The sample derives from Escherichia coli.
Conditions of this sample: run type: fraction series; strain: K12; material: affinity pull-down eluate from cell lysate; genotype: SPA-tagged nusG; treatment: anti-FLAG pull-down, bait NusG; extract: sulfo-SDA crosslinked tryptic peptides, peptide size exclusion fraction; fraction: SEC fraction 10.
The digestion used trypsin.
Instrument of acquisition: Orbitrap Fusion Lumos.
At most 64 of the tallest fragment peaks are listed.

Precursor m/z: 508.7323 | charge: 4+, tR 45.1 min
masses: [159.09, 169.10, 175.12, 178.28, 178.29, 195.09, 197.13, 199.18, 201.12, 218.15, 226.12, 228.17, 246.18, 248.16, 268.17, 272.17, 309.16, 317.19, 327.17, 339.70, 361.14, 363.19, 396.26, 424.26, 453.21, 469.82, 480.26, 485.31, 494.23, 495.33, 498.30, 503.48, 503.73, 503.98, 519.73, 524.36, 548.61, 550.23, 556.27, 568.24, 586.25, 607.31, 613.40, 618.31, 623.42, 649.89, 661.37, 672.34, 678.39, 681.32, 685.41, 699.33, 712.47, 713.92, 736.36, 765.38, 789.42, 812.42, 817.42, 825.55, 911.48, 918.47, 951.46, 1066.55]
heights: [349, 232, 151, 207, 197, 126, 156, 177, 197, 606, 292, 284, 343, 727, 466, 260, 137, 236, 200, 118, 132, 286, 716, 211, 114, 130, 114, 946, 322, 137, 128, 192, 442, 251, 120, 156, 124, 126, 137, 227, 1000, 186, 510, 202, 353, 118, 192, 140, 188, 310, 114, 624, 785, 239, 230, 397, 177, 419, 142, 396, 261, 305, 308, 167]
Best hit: MSM(ox)GHEVVGHWFNEEVK
Assignment confidence: fair
Alternative assignments: M(ox)SMGHEVVGHWFNEEVK (speculative)
The peaks do not settle the modification site.
From protein: UPF0231 protein YacL (yacL, P0A8E6)
Position in protein: 17-33
Species: Escherichia coli
Assigned peaks, taking the likeliest candidate: y2 at 246.18; y5 at 618.31; y6 at 765.38; y7 at 951.46; y11++ at 672.34; y14+++ at 556.27; y2-H2O at 228.17; immonium W at 159.09